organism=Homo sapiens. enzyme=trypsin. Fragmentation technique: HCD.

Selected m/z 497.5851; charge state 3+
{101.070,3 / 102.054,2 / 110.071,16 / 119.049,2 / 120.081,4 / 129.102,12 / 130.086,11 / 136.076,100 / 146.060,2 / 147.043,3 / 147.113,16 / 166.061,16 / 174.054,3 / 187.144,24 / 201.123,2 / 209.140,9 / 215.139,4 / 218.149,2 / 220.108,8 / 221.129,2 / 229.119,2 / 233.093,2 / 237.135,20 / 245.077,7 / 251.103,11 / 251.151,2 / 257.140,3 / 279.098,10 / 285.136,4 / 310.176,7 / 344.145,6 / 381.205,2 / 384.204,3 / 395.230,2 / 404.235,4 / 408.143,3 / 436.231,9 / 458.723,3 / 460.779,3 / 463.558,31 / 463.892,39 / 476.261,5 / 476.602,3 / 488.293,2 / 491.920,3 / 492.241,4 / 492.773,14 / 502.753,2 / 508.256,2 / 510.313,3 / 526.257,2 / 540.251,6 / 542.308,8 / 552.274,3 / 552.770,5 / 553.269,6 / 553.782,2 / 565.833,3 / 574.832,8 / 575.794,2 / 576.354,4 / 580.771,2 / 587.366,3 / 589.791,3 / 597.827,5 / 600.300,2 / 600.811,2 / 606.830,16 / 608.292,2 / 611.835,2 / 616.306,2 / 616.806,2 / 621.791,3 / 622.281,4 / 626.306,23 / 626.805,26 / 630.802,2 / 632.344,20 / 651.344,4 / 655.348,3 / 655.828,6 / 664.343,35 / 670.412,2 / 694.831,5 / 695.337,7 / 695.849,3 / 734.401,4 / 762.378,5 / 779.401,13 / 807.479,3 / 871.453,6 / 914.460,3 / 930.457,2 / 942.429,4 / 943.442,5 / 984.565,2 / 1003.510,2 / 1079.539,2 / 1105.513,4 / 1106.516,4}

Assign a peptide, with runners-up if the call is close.
YDEVLHM[+15.9949]VRNAK
Confidence: 99%

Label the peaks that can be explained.
147.11 y1, 218.15 y2, 488.29 y4, 587.37 y5, 734.40 y6, 871.45 y7, 436.23 y7^2, 492.77 y8^2, 542.31 y9^2, 606.83 y10^2, 664.34 y11^2, 279.10 b2, 408.14 b3, 129.10 y1-H2O, 130.09 y1-NH3, 201.12 y2-NH3, 404.24 y7-CH4SO^2, 510.31 y9-CH4SO^2, 574.83 y10-CH4SO^2, 597.83 y10-H2O^2, 632.34 y11-CH4SO^2, 655.83 y11-NH3^2, 251.10 a2, 344.15 int. DEV, 102.05 Imm-E, 110.07 Imm-H, 136.08 Imm-Y

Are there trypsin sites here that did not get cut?
Missed sites: 1, after R9.

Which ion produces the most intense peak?
The peak at m/z 136.076 is the ion Imm-Y, which here means the immonium ion of tyrosine.

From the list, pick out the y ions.
y1, y2, y4, y5, y6, y7, y8, y9, y10 and y11.

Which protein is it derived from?
Coatomer subunit alpha (COPA, P53621), residues 608 to 619.